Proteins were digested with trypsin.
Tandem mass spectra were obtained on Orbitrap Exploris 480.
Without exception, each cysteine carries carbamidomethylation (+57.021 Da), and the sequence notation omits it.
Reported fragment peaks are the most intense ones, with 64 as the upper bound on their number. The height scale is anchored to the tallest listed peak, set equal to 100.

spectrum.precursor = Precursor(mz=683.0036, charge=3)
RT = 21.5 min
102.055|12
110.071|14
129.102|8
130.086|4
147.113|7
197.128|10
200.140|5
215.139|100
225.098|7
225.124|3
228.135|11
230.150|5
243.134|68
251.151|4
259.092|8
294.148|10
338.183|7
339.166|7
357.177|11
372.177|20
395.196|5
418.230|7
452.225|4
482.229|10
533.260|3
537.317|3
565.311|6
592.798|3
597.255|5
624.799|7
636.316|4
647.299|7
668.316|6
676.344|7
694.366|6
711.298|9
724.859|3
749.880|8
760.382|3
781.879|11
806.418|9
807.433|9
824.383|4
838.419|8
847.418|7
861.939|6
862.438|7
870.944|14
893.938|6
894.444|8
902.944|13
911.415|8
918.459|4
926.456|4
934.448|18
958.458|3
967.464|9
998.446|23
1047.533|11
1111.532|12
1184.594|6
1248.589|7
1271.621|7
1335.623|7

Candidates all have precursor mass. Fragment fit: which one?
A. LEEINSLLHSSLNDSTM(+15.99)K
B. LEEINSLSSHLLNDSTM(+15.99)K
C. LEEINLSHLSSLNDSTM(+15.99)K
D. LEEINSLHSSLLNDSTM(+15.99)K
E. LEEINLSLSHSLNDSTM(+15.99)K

Answer: C

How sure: firm
Assigned peaks: 215.139 is a2; 243.134 is b2; 998.446 is y9; 372.177 is b3; 934.448 is y9-CH4SO; 870.944 is y16-CH4SO++; 110.071 is imm(H); 902.944 is y16++; 102.055 is imm(E); 1111.532 is y10; 1047.533 is y10-CH4SO; 781.879 is y14++; 228.135 is internal-IN; 357.177 is internal-EIN; 294.148 is y2; 482.229 is y4; 711.298 is y6; 967.464 is y17++; 806.418 is y15-CH4SO++; 129.102 is y1-H2O; 259.092 is internal-EE; 749.880 is y14-CH4SO++; 894.444 is y16-H2O++ 13C; 911.415 is y8; 838.419 is y15++; 1271.621 is y12-CH4SO; 338.183 is internal-LSH; 418.230 is y4-CH4SO; 339.166 is internal-EIN-H2O; 225.098 is internal-SH; 147.113 is y1; 1248.589 is y11; 647.299 is y6-CH4SO; 1335.623 is y12; 847.418 is y8-CH4SO; 624.799 is y11++; 1184.594 is y11-CH4SO; 893.938 is y16-H2O++; 668.316 is y12++; 395.196 is y3; 597.255 is y5; 230.150 is y2-CH4SO; 200.140 is internal-IN-CO; 636.316 is y12-CH4SO++; 824.383 is y7; 130.086 is y1-NH3; 251.151 is internal-HL; 452.225 is internal-NLSH; 724.859 is y13++; 592.798 is y11-CH4SO++; 958.458 is y17-H2O++; 533.260 is y5-CH4SO; 225.124 is b2-H2O; 760.382 is y7-CH4SO